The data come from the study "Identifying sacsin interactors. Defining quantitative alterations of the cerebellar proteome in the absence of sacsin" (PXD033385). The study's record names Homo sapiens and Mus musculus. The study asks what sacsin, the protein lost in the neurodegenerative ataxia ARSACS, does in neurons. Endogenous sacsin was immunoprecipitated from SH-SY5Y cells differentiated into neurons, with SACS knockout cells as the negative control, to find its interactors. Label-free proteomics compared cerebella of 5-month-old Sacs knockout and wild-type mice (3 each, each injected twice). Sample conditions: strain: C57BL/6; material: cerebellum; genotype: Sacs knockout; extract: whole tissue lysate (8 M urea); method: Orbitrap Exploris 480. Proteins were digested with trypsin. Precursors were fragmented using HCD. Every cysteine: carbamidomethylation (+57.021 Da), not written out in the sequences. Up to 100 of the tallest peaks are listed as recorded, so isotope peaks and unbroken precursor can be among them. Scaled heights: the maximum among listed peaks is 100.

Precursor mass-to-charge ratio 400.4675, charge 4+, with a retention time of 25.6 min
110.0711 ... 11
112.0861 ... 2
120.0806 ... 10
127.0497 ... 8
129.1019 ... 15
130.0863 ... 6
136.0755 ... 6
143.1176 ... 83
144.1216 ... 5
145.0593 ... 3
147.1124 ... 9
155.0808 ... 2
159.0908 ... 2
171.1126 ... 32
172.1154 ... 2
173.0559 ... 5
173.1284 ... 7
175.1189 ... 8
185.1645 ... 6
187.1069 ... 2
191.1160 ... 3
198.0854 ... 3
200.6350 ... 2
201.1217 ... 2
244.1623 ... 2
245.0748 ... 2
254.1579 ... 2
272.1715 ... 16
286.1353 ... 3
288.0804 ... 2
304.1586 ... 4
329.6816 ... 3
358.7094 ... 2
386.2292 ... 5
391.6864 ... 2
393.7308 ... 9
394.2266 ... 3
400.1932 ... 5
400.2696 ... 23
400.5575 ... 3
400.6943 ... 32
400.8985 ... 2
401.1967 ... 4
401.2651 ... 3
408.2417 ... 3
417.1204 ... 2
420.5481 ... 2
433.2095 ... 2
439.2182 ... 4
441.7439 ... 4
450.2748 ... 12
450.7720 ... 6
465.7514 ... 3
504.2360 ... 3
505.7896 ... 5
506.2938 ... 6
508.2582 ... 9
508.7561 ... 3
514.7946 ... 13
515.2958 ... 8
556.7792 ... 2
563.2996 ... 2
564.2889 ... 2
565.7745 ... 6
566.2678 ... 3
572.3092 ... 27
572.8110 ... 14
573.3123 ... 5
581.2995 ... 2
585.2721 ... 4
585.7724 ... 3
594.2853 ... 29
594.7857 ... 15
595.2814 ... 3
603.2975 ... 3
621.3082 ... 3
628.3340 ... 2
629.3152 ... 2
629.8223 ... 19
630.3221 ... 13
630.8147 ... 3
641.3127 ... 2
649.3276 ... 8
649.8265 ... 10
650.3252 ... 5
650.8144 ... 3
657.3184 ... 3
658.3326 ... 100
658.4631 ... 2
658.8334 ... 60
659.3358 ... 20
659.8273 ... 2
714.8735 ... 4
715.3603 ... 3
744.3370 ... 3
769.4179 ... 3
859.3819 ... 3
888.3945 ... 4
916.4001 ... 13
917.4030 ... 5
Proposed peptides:
#1 AVLGDDEITREPRK, 0.99
Mods: none | Calculated mass: 1597.8424 Da | Precursor mass error: -0.9 ppm | Backbone bonds with an ion: 9 of 13 | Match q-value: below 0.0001 | Precursor neutral mass: 1597.841 Da | Order not shown by the fragments: A1-V2, T9-E11, P12-R13
Ions assigned:
| m/z | ion |
|---|---|
| 112.0861 | imm(R-NH3) |
| 129.1019 | y1-H2O |
| 130.0863 | y1-NH3 |
| 143.1176 | a2 |
| 144.1216 | a2 isotope |
| 145.0593 | int GD-CO |
| 147.1124 | y1 |
| 171.1126 | b2 |
| 172.1154 | b2 isotope |
| 173.0559 | int GD |
| 200.6350 | y3++ |
| 245.0748 | int DE |
| 288.0804 | int GDD |
| 393.7308 | y6++ |
| 439.2182 | y11+++ |
| 450.2748 | y7++ |
| 450.7720 | y7++ isotope |
| 505.7896 | y8-H2O++ |
| 506.2938 | y8-H2O++ isotope |
| 514.7946 | y8++ |
| 515.2958 | y8++ isotope |
| 563.2996 | y9-H2O++ |
| 572.3092 | y9++ |
| 572.8110 | y9++ isotope |
| 573.3123 | y9++ 2nd isotope |
| 621.3082 | y10-NH3++ |
| 629.8223 | y10++ |
| 630.3221 | y10++ isotope |
| 649.3276 | y11-H2O++ |
| 649.8265 | y11-NH3++ |
| 650.3252 | y11-NH3++ isotope |
| 658.3326 | y11++ |
| 658.8334 | y11++ isotope |
| 659.3358 | y11++ 2nd isotope |
| 714.8735 | y12++ |